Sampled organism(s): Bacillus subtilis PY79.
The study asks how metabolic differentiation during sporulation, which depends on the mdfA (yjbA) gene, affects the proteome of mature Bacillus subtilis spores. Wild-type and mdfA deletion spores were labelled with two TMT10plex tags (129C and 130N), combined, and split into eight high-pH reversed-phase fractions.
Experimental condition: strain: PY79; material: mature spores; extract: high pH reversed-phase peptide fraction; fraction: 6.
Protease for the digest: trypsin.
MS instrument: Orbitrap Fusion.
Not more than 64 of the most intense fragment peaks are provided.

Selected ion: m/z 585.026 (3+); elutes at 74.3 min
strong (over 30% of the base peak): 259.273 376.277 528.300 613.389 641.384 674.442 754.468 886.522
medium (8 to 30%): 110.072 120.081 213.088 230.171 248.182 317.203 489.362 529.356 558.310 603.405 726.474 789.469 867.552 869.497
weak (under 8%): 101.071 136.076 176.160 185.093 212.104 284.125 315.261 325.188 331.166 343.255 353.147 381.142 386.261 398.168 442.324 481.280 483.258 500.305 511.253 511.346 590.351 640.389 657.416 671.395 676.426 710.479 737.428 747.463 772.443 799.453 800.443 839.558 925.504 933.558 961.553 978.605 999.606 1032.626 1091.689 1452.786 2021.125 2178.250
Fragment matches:
- 376.277: y1 +K[+229.1629]
- 489.362: y2 +L
- 603.405: y3 +N
- 674.442: y4 +A
- 789.469: y5 +D
- 886.522: y6 +P
- 999.606: y7 +L
- 500.305: y7²⁺
- 613.389: y9²⁺ +IL
- 317.203: b1 +[+229.1629]-S
- 528.300: b3 +PN
- 641.384: b4 +I
- 754.468: b5 +L
- 867.552: b6 +L
- 657.416: y4-NH3
- 772.443: y5-NH3
- 869.497: y6-NH3
- 386.261: a2
- 726.474: a5
- 839.558: a6
- 185.093: int(PD-CO)
- 212.104: int(PN)
- 213.088: int(PD)
- 284.125: int(PDA)
- 325.188: int(PNI)
- 398.168: int(PDAN)
- 511.253: int(PDANL)
- 230.171: whole tag
Candidate: [+229.1629]-SPNILLPDANLK[+229.1629] [almost certain, 99%]
Chemical formula: C74[13C]8H139N17[15N]2O22 | Explained intensity: 74% | Backbone bonds with an ion: 10 of 11 | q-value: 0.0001 | Precursor neutral mass: 1752.056 Da